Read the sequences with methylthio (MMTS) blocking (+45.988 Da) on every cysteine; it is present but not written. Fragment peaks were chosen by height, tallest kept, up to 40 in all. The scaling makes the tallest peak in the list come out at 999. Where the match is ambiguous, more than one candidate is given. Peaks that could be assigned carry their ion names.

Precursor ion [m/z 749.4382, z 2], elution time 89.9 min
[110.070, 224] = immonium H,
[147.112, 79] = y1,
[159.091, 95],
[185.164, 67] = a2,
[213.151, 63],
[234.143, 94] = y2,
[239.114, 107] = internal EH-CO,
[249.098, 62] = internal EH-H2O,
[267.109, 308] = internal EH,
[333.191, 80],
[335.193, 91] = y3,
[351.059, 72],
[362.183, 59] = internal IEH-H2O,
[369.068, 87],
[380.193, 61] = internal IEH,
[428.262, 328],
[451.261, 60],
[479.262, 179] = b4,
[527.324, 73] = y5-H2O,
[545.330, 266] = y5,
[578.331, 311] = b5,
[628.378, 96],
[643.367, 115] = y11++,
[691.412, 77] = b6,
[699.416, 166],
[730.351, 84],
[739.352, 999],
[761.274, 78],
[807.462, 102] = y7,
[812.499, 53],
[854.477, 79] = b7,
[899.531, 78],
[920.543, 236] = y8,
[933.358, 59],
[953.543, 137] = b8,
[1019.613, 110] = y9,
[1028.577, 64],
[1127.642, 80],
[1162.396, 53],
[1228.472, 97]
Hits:
  VIEHVIYVPLTSK: 99%
Modifications: none
Elemental formula: C71H116N16O19
Calculated monoisotopic mass: 1496.8603 Da
Mass error: +1.1 ppm
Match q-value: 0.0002
Source protein: Protein-L-isoaspartate(D-aspartate) O-methyltransferase (HPBE_LOCUS8497, A0A3P7ZFG4)
Residues: 198-210
Neutral mass: 1496.862 Da

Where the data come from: The biological material was derived from Heligmosomoides polygyrus bakeri. Recorded for this sample: material: excretory-secretory products; time: L4 stage (6 days post infection). The digesting enzyme was trypsin. Instrument of acquisition: LTQ Orbitrap Elite.